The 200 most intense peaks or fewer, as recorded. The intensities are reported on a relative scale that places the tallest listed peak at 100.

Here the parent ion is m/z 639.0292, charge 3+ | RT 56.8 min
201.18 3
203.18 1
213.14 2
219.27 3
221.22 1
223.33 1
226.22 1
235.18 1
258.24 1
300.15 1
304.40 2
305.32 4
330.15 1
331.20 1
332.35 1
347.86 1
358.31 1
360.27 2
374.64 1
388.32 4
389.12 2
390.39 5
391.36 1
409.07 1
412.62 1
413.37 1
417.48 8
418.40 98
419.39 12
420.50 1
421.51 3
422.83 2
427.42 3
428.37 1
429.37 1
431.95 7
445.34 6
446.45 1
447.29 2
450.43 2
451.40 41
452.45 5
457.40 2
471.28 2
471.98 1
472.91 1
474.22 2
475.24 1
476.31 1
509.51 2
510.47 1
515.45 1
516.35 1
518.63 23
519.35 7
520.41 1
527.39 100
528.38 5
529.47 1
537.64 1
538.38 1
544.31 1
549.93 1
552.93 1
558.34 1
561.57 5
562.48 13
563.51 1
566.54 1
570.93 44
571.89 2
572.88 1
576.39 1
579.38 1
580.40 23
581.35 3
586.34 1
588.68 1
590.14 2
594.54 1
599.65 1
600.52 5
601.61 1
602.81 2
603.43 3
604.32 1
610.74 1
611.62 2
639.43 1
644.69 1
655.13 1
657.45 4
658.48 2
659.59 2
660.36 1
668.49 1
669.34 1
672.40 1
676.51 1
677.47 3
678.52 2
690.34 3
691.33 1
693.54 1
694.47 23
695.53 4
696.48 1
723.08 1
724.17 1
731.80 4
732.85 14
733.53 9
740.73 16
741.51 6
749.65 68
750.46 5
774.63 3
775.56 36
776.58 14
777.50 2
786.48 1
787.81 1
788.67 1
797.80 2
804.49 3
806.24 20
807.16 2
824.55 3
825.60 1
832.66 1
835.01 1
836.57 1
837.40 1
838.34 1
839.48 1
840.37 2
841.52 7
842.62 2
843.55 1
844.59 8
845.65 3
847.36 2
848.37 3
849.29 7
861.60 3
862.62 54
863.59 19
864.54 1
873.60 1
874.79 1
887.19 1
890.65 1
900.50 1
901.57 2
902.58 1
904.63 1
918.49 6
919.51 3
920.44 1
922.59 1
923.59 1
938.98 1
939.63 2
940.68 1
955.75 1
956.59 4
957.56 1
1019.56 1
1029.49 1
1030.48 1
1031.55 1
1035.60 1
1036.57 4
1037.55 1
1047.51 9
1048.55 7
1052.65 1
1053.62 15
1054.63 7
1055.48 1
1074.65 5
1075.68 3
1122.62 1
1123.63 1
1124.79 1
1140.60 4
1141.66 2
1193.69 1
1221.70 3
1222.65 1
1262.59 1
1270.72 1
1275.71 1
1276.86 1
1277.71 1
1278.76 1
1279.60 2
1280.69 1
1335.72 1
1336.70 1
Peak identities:
451.40: y1 +K[iTRAQ8plex]
580.40: y2 +E
694.47: y3 +N
841.52: y4 +F
956.59: y5 +D
1053.62: y6 +P
527.39: y6(2+)
1140.60: y7 +S
570.93: y7(2+)
749.65: y10(2+) +PLF
418.40: b1 +[iTRAQ8plex]-I
775.56: b4 +PLF
862.62: b5 +S
431.95: b5(2+)
1074.65: b7 +PD
1221.70: b8 +F
732.85: b10(2+) +NE
677.47: y3-NH3
824.55: y4-NH3
1036.57: y6-NH3
740.73: y10-H2O(2+)
844.59: b5-H2O
390.39: a1
600.52: a3
562.48: y2-H2O or y7-NH3(2+)
419.39: b1 isotope
452.45: y1 isotope
581.35: y2 isotope
678.52: y3-NH3 isotope
695.53: y3 isotope
776.58: b4 isotope
825.60: y4-NH3 isotope
842.62: y4 isotope
845.65: b5-H2O isotope
863.59: b5 isotope
957.56: y5 isotope
1037.55: y6-NH3 isotope
1054.63: y6 isotope
1075.68: b7 isotope
1141.66: y7 isotope
1222.65: b8 isotope
ID: [iTRAQ8plex]-IPLFSPDFNEK[iTRAQ8plex]
ID confidence: high
Next best: nothing close
Mods: an iTRAQ 8-plex tag on the N-terminus and an iTRAQ 8-plex tag on K11
Elemental formula: C76[13C]14H139N19[15N]2O24
Theoretical neutral mass: 1914.0712 Da
Intensity explained: 69%
Bonds covered: 8 of 10

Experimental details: The sample was sourced from Rattus rattus. Recorded for this sample: material: INS-1E insulinoma cells; strain: INS-1E. Digest: trypsin. Data were collected with CID fragmentation on LTQ Orbitrap Velos. Fragment masses are of low resolution, good to about 0.5 m/z.